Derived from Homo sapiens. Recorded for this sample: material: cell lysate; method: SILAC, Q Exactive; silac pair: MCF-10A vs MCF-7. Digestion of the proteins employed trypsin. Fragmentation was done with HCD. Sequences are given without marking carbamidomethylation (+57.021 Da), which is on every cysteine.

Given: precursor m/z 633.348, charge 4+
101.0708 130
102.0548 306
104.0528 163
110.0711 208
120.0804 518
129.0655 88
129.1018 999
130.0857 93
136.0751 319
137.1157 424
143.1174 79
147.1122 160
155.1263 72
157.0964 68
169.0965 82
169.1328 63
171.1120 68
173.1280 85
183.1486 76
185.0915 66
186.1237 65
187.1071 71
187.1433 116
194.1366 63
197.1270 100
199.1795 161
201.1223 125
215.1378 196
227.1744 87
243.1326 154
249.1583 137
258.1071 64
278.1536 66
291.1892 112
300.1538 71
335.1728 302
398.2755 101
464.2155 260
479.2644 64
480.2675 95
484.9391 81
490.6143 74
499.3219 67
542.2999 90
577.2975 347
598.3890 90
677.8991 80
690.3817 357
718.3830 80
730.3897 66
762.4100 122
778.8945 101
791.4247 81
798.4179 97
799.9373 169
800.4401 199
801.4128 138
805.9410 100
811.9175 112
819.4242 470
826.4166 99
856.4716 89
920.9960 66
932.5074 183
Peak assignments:
ion	m/z
y1	147.1122
y2	278.1536
y3	335.1728
y4	464.2155
y5	577.2975
y6	690.3817
y7	819.4242
y8	932.5074
b2	186.1237
b4	398.2755
b5	499.3219
b6	598.3890
b13 2+	677.8991
b14 3+	490.6143
b15 2+	799.9373
b16 2+	856.4716
b17 2+	920.9960
y1-H2O	129.1018
y1-NH3	130.0857
y7-H2O	801.4128
b2-NH3	169.0965
b15-NH3 2+	791.4247
internal-IEG	300.1538
imm(E)	102.0548
imm(M)	104.0528
b15 2+ isotope	800.4401
Leading candidate: KGVITVKDGKTLNDELEIIEGMK
Chance of being right: 0.99
Modified residues: none | Chemical formula: C110H192N28O37S | Calculated monoisotopic mass: 2529.3724 Da | Matched intensity: 52% | Bonds covered: 14 of 22 | Order not shown by the fragments: K1-G2, V3-I4, K7-N13